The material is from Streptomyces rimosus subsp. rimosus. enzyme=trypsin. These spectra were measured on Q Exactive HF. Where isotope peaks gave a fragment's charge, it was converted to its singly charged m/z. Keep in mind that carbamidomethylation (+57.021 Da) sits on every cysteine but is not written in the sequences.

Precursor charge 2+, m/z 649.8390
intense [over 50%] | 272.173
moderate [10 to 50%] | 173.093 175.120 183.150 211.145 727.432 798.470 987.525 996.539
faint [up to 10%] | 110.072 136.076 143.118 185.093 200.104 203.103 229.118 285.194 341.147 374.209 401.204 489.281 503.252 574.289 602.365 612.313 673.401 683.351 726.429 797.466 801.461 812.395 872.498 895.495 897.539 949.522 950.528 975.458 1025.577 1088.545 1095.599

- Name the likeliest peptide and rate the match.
  LPLYEAPAGDPR, 99%

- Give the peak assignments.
  175.120: y1, 272.173: y2, 612.313: y6, 683.351: y7, 812.395: y8, 975.458: y9, 1088.545: y10, 211.145: b2, 183.150: a2, 341.147: int. PAGD, 374.209: int. PLY, 503.252: int. PLYE, 574.289: int. PLYEA, 136.076: imm Y

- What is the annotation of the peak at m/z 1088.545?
  m/z 1088.545: y10, the last 10 residues (LYEAPAGDPR), charge 1+.

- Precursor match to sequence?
  The mass error is -2.5 ppm, as the calculated m/z is 649.8406.

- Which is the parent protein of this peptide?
  5-deoxy-glucuronate isomerase (iolB, A0ABY3Z5Y4), residues 292 to 303.

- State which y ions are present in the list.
  y1, y2, y6, y7, y8, y9 and y10.